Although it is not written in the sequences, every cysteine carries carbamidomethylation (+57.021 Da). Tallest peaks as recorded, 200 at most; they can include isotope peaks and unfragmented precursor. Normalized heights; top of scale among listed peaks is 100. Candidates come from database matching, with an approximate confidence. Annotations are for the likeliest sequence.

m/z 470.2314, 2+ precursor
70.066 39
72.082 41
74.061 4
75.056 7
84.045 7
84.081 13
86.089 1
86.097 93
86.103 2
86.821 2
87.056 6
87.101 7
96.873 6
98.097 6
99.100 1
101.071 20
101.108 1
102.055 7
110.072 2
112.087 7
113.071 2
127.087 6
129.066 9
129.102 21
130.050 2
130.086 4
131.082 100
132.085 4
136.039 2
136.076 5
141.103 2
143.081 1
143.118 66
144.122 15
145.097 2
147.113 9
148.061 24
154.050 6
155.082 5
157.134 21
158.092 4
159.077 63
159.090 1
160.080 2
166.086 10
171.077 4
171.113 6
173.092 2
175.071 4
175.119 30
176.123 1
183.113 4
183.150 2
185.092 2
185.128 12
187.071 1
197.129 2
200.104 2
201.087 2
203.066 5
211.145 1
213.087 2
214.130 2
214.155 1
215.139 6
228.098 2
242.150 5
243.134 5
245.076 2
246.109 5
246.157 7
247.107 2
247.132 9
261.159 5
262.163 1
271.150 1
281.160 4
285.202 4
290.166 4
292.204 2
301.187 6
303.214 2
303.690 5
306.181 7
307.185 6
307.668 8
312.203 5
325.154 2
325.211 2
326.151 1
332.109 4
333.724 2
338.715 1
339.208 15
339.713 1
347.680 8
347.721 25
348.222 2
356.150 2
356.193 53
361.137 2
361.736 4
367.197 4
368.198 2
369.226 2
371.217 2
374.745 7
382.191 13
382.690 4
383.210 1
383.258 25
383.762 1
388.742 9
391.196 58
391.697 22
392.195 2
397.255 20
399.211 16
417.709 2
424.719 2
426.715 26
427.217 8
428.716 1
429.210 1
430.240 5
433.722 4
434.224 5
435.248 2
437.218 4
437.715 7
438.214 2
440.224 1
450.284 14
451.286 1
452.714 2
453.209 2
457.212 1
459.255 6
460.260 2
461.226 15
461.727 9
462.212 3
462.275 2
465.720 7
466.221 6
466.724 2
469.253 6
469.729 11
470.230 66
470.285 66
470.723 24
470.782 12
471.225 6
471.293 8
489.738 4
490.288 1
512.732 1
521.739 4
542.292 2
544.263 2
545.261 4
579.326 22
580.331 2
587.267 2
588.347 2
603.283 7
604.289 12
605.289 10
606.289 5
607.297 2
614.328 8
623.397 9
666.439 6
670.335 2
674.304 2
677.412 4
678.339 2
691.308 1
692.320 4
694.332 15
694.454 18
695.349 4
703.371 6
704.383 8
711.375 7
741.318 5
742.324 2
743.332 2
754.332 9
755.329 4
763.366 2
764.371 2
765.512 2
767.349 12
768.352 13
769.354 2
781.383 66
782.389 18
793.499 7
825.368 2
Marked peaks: 84.05 (Imm-E-H2O) | 84.08 (Imm-K-NH3) | 101.11 (Imm-K) | 102.06 (Imm-E) | 112.09 (Imm-R-NH3) | 131.08 (a2) | 132.09 (a2 iso1) | 158.09 (y1-NH3) | 159.08 (b2) | 160.08 (b2 iso1) | 175.12 (y1) | 176.12 (y1 iso1) | 228.10 (b3-H2O) | 246.11 (b3) | 281.16 (y4-H2O^2+) | 285.20 (y2-H2O) | 290.17 (y4^2+) | 303.21 (y2) | 332.11 (internal-SDE) | 347.68 (y5^2+) | 361.14 (b4) | 382.19 (y6-H2O^2+) | 382.69 (y6-H2O^2+ iso1) | 391.20 (y6^2+) | 391.70 (y6^2+ iso1) | 392.20 (y6^2+ iso2) | 417.71 (y7-H2O^2+) | 426.72 (y7^2+) | 427.22 (y7^2+ iso1) | 450.28 (y3) | 451.29 (y3 iso1) | 461.23 (parent-H2O^2+) | 461.73 (parent-H2O^2+ iso1) | 470.23 (parent^2+) | 579.33 (y4) | 580.33 (y4 iso1) | 781.38 (y6) | 782.39 (y6 iso1)
Best candidate: SASDEFKR (0.99)
Calculated mass: 938.4458 Da; Mass error: +2.6 ppm; Share of listed intensity explained: 34%; Bonds covered: 7 of 7; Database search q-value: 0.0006; Neutral mass: 938.448 Da

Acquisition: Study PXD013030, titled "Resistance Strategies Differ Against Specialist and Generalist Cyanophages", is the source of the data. Sample conditions: organism: Synechococcus; treatment: cyanophage infection. Digestion protease: trypsin. MS/MS on Q Exactive, fragmentation by HCD.